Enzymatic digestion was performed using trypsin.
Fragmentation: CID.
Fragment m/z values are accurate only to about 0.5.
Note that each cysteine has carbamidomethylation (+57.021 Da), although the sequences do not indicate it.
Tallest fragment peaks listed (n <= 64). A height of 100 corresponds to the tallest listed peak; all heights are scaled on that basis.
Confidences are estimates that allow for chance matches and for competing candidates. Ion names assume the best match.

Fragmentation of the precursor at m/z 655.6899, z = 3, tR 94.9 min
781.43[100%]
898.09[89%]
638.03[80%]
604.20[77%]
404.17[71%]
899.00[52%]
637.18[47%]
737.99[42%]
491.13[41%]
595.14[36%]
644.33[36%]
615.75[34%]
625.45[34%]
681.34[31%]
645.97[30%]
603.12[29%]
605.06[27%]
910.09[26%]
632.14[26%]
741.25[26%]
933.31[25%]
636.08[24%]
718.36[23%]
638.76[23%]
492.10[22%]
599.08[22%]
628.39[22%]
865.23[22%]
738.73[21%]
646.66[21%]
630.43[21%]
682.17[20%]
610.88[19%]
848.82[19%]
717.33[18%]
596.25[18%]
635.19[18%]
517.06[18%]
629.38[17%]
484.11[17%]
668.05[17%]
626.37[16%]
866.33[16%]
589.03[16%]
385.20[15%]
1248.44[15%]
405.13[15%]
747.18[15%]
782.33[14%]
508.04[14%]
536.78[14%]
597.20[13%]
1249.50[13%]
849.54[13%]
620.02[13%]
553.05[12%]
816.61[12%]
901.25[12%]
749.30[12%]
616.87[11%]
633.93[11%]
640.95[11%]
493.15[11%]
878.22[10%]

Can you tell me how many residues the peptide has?
It has 19 residues.

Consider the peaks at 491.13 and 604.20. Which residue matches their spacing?
Delta = 113.07; match: leucine or isoleucine (L/I) (residue mass 113.08).

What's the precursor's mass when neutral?
M = (m/z − 1.00728) × 3 = 1964.048 Da.

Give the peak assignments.
404.17,y4
491.13,y5 +S
604.20,y6 +I
717.33,y7 +L
933.31,y9 +SE
610.88,y12++ +SSI
668.05,y13++ +N
741.25,y14++ +F
848.82,y16++ +DV
898.09,y17++ +V
385.20,b4
484.11,b5 +V
1248.44,b12
681.34,b13++ +L
737.99,b14++ +I
781.43,b15++ +S
910.09,b18++ +SVA
615.75,b12-H2O++
405.13,y4 13C
605.06,y6 13C
1249.50,b12 13C

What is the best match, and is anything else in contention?
AVVDVFNSSISELISSVAK
Probability: 0.99
Alternatives: none found

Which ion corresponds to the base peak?
The signal at m/z 781.43 corresponds to b15++, namely the first 15 residues (AVVDVFNSSISELIS), charge 2+.

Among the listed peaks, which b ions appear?
b4, b5, b12, b13, b14, b15 and b18.

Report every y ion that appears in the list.
y4, y5, y6, y7, y9, y12, y13, y14, y16 and y17.